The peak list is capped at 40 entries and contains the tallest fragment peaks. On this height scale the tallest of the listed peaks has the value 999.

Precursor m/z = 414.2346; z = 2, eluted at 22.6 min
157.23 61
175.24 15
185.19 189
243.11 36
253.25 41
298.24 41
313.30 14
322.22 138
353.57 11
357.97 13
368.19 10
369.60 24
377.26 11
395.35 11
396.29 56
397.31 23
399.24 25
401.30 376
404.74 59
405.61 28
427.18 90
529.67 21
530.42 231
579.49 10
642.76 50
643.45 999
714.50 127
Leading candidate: IALEPQ(deam)R
Confidence: near certain, 98%
Lower-ranked matches: nothing close
Molecular formula: C36H62N10O12; Calculated mass: 826.4549 Da; Mass error: -0.3 ppm; Explained intensity: 81%; Bond coverage: 5 of 6; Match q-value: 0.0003; Neutral mass: 826.455 Da; Order taken from the database: P5-Q6
Labelled peaks:
m/z 175.24: y1
m/z 401.30: y3
m/z 530.42: y4
m/z 643.45: y5
m/z 322.22: y5++
m/z 714.50: y6
m/z 185.19: b2
m/z 298.24: b3
m/z 427.18: b4

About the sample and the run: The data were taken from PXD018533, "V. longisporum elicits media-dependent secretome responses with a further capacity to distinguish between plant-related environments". The material is from Verticillium longisporum. Conditions of this sample: strain: Vl43; material: culture supernatant (exoproteome); medium: simulated xylem medium; time: 4 days in test medium after 4 days pre-culture. Digestion protease: trypsin. Fragmentation: CID; instrument: LTQ Orbitrap Velos. Fragments were measured at unit resolution, so match them within 0.5 m/z.